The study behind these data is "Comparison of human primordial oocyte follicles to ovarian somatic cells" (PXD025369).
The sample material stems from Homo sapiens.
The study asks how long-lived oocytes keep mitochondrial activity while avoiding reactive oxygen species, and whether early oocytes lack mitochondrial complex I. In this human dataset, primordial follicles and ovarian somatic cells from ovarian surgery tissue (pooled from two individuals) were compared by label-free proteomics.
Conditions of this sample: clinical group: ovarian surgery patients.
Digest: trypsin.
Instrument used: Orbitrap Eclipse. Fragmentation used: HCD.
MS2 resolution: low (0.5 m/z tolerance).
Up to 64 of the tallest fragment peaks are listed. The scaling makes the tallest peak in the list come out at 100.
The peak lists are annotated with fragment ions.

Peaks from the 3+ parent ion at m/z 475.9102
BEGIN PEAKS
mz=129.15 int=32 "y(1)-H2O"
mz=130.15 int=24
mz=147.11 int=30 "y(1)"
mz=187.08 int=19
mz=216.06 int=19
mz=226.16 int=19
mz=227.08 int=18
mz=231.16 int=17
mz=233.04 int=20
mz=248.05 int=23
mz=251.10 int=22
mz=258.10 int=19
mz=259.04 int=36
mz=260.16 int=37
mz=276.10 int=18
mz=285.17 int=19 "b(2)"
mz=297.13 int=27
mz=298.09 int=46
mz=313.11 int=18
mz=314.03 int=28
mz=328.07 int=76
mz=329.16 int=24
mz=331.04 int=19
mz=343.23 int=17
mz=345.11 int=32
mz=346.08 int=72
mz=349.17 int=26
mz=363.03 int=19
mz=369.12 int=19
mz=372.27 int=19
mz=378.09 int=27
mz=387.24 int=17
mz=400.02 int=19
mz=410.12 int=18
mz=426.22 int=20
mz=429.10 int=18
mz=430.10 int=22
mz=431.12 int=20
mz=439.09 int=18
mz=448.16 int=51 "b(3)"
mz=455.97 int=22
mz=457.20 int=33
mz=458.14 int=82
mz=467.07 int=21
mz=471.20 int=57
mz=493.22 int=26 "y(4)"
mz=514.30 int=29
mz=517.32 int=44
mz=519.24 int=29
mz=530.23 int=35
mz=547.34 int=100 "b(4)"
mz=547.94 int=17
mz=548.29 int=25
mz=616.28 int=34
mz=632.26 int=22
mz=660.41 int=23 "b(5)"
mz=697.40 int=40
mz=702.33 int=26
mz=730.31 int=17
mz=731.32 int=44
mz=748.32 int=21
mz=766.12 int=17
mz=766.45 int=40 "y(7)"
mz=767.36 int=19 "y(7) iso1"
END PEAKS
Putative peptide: QRYVLGDTAM[+15.9949]QK, 0.95
Modified residues: oxidation on M10 | Formula: C60H100N18O20S | Monoisotopic mass: 1424.7082 Da | Precursor mass error: +0.4 ppm | Bond coverage: 6 of 11 | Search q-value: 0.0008 | From protein: Ubiquitin-like modifier-activating enzyme 6 (UBA6, A0AVT1) | Species: Homo sapiens | Precursor neutral mass: 1424.709 Da